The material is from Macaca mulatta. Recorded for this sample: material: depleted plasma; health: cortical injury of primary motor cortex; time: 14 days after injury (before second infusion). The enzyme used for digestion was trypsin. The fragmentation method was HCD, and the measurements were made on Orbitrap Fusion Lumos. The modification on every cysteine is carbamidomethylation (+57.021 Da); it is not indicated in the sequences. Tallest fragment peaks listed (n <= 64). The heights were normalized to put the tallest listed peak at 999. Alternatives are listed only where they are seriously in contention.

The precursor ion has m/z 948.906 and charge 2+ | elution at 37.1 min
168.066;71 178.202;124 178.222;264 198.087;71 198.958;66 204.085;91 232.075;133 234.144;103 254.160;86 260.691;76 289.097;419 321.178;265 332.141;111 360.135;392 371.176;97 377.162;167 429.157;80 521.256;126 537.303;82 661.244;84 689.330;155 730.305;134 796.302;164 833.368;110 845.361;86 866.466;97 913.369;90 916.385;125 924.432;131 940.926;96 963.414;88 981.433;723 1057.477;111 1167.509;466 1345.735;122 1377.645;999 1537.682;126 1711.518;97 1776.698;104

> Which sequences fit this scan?
ACGACPLWGKCDAESSK
Certainty: 0.99

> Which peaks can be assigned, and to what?
234.144 y2 | 321.178 y3 | 521.256 y5 | 796.302 y7 | 981.433 y9 | 1167.509 y10 | 1377.645 y12 | 689.330 y12^2+ | 1537.682 y13 | 833.368 y15^2+ | 232.075 b2 | 289.097 b3 | 360.135 b4 | 730.305 b7 | 916.385 b8 | 963.414 y9-H2O | 332.141 a4 | 371.176 CPL internal

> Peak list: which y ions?
y2, y3, y5, y7, y9, y10, y12, y13 and y15.

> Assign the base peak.
What appears at m/z 1377.645 is y12, namely the last 12 residues (PLWGKCDAESSK), charge 1+.

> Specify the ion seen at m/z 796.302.
The peak at m/z 796.302 is y7: the last 7 residues (CDAESSK), charge 1+.